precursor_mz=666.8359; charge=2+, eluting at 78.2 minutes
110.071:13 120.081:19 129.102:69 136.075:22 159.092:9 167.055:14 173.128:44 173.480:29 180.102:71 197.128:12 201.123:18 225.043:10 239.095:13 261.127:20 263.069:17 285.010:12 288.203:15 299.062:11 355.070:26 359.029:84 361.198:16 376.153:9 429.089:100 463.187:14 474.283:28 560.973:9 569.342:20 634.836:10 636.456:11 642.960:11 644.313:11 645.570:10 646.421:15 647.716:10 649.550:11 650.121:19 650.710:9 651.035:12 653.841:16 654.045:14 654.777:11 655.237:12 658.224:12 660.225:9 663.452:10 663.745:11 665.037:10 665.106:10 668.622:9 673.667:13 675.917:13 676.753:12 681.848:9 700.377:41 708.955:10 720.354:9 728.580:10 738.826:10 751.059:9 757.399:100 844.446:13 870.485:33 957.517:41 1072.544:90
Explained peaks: y(2) +RL 288.203, y(3) +W 474.283, y(5) +PE 700.377, y(6) +G 757.399, y(7) +L 870.485, y(8) +S 957.517, y(9) +D 1072.544, b(2) +LM(+15.99) 261.127, b(3) +D 376.153, b(4) +S 463.187, b(2)-CH4SO 197.128, precursor-CH4SO^2 634.836, W immonium 159.092
Possible peptides:
#1 LM(+15.99)DSLGPEWRL	0.99
Modified residues: oxidation on M2 | Formula: C59H93N15O18S | Error: +2.2 ppm | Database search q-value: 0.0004 | From protein: Mitochondrial import receptor subunit TOM34 (TOMM34, Q15785) | Residues: 132-142 | Measured neutral mass: 1331.657 Da

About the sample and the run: Derived from Homo sapiens. Conditions of this sample: run type: fraction series; strain: SK-N-MC expressing HLA-A*02:01; material: cells; health: Ewing sarcoma; treatment: interferon gamma; dose: 100 IU/mL; time: 24 h; extract: HLA class I peptides (bb7.2 immunoprecipitation); fraction: 3. These are peptides measured without any protease digest. Instrument and fragmentation method: Orbitrap Fusion, HCD.